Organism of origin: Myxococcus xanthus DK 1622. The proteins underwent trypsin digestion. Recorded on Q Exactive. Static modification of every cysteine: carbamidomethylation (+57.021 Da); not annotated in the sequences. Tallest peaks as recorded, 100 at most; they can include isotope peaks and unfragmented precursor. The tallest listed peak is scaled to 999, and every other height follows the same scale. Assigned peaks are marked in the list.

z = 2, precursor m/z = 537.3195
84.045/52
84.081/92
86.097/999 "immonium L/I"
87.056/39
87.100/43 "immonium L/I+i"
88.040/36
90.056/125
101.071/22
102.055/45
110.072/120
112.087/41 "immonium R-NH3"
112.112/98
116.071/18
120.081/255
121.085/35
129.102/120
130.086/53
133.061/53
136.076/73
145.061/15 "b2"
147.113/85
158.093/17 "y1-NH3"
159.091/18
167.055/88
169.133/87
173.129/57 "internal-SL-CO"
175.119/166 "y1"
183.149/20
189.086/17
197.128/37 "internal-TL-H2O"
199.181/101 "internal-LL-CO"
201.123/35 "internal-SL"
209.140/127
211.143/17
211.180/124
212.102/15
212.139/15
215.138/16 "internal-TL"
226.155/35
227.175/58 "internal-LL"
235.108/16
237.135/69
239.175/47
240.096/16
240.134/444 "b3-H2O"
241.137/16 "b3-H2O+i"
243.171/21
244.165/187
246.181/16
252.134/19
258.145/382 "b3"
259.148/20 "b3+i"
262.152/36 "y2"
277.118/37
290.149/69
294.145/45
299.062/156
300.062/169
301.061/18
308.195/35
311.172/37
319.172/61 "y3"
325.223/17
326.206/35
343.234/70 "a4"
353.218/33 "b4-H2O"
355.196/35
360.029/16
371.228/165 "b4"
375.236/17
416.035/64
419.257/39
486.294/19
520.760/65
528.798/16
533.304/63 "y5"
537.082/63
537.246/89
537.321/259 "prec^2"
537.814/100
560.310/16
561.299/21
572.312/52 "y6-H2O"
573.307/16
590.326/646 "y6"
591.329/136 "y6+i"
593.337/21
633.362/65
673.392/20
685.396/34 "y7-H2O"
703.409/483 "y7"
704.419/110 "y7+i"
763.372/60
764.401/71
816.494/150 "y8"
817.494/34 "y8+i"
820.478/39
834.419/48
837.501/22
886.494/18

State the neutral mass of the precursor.
Result 1072.624 Da; calc: (m/z − 1.00728) × 2.

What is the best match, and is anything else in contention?
GSLLIGTLGSR
ID confidence: high

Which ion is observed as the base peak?
The signal at m/z 86.097 is annotated immonium L/I: the immonium ion of leucine or isoleucine.

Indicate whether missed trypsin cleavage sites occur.
Missed sites: 0.